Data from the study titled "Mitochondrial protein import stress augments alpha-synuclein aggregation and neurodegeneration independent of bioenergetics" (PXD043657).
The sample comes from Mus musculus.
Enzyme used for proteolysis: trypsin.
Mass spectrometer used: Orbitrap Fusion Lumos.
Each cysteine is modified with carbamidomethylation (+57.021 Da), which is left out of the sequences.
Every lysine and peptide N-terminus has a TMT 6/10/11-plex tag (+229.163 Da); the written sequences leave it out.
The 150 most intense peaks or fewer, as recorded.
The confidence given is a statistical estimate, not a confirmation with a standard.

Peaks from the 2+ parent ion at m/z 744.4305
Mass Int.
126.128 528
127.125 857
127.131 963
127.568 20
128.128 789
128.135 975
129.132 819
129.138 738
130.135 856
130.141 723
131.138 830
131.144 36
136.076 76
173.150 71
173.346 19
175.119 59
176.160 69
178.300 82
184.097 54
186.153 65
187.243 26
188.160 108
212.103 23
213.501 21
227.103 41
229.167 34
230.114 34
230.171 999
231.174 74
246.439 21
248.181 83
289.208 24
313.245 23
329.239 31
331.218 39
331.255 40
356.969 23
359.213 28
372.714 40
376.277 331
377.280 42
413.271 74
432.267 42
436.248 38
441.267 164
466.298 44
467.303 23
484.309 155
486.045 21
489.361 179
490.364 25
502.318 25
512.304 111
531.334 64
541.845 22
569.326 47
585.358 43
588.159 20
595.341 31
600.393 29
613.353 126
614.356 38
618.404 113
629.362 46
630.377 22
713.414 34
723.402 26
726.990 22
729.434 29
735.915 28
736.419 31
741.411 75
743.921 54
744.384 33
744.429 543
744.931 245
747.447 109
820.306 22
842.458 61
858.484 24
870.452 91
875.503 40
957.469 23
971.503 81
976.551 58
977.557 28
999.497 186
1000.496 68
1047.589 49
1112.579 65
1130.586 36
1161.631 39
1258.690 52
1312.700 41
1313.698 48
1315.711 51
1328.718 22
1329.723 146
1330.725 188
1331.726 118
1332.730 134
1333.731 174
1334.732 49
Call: PNATQEELK - near certain
Modified residues: only the fixed ones; Elemental formula: C59[13C]8H112N14[15N]2O21; Error: +4.5 ppm; Bonds covered: 8 of 8; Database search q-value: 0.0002; Protein: DnaJ homolog subfamily A member 1 (Dnaja1, P63037); Precursor neutral mass: 1486.846 Da; Order taken from the database: none
Fragment assignments:
y1	376.277
y2	489.361
y3	618.404
y4	747.447
y5	875.503
y6	976.551
y7	1047.589
y8	1161.631
b2	441.267
b3	512.304
b4	613.353
b5	741.411
b6	870.452
b7	999.497
b8	1112.579
y3-H2O	600.393
y4-H2O	729.434
y5-NH3	858.484
b4-H2O	595.341
b5-H2O	723.402
a2	413.271
a3	484.309
a4	585.358
a5	713.414
a6	842.458
a7	971.503
p-NH3^2+	735.915
p^2+	744.429
whole tag	230.171
tag reporter	126.128
tag reporter	127.125
tag reporter	127.131
tag reporter	128.128
tag reporter	128.135
tag reporter	129.132
tag reporter	129.138
tag reporter	130.135
tag reporter	130.141
tag reporter	131.138
tag reporter	131.144
whole tag 13C	231.174
y1 13C	377.280
y2 13C	490.364
b4 13C	614.356
p-NH3^2+ 13C	736.419
p^2+ 13C	744.931
y6 13C	977.557
b7 13C	1000.496